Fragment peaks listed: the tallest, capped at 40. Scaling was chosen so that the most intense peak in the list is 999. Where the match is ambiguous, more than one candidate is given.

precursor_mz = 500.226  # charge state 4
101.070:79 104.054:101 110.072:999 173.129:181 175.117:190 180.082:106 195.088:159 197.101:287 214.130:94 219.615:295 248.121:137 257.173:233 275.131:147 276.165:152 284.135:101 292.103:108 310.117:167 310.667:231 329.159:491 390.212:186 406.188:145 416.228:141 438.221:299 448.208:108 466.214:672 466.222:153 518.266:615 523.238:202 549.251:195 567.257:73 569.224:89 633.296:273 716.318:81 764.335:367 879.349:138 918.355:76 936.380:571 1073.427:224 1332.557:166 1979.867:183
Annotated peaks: imm H at 110.07, b(4) at 466.21, y(4) at 518.27, y(8) at 936.38, b(3) at 329.16, y(6) at 764.34, a(4) at 438.22, b(2)-NH3 at 197.10, y(5) at 633.30, y(9) at 1073.43, b(10)-NH3++ at 523.24, b(5)-H2O at 549.25, y(1) at 175.12, y(3) at 390.21, int(HGD) at 310.12, y(12) at 1332.56, int(HG) at 195.09, y(2) at 276.17, b(5)-H2O++ at 275.13, y(7) at 879.35, b(4)-H2O at 448.21, imm M at 104.05, b(5)++ at 284.14, b(2) at 214.13, y(13)++ at 716.32, imm Q at 101.07, y(8)-H2O at 918.36, b(5) at 567.26
Ranked matches:
#1 GRDHTVSATHGDMDQNTR (99%)
Modified residues: none
Chemical formula: C77H124N30O31S
Backbone bonds with an ion: 14 of 17
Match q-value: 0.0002
Neutral mass: 1996.875 Da
Order not fixed by the main ion series: G1-R2, S7-T9

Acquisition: Experimental condition: organism: Hordeum vulgare; material: seed embryo; extract: phosphopeptide enrichment (HAMMOC). The sample was digested using trypsin. Note that the instrument was TripleTOF 5600.